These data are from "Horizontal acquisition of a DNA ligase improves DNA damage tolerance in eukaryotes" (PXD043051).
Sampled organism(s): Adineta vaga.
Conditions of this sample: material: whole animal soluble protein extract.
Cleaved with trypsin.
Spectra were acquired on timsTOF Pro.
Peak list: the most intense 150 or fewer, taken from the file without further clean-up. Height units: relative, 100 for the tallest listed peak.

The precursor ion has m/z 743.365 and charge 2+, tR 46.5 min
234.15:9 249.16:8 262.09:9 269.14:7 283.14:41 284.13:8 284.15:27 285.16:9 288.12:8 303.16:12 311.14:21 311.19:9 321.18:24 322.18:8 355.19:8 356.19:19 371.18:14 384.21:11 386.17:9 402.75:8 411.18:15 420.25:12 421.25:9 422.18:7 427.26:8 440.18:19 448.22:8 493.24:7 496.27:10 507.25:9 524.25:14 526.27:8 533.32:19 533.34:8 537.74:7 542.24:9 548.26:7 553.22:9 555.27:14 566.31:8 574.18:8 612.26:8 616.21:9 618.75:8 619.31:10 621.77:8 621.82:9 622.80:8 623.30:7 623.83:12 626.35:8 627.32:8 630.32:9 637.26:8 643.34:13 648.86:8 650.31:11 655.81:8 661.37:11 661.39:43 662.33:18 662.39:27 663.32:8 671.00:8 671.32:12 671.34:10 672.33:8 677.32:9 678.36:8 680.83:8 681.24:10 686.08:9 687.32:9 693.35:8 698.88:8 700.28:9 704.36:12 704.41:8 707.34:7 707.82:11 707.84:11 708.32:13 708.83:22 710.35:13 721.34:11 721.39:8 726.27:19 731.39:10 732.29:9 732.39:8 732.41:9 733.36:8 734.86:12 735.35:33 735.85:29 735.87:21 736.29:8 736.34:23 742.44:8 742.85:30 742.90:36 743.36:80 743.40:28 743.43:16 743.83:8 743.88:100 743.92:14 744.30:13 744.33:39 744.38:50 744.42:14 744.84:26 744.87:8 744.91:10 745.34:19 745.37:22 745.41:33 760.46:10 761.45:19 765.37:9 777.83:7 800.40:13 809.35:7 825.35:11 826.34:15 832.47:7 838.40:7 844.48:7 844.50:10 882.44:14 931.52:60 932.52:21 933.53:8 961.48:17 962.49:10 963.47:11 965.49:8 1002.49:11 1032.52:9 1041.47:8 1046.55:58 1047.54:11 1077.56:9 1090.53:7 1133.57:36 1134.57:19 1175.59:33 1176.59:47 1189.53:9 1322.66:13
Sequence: YFEDGNVQLVSSK (almost certain, 99%)
Modifications: none | Elemental formula: C66H100N16O23 | Cleavages seen: 10 of 12 | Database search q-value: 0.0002 | Measured neutral mass: 1484.715 Da | Termini: one end was not made by the enzyme
Ion assignments:
- 234.15: y2
- 283.14: a2
- 303.16: y3-H2O
- 311.14: b2
- 321.18: y3
- 386.17: int(DGNV)
- 420.25: y4
- 422.18: b3-H2O
- 440.18: b3
- 533.32: y5
- 661.39: y6
- 662.39: y6 isotope
- 726.27: b6
- 734.86: prec-NH3^2
- 760.46: y7
- 825.35: b7
- 931.52: y9
- 932.52: y9 isotope
- 933.53: y9 2nd isotope
- 1046.55: y10
- 1175.59: y11
- 1176.59: y11 isotope
- 1322.66: y12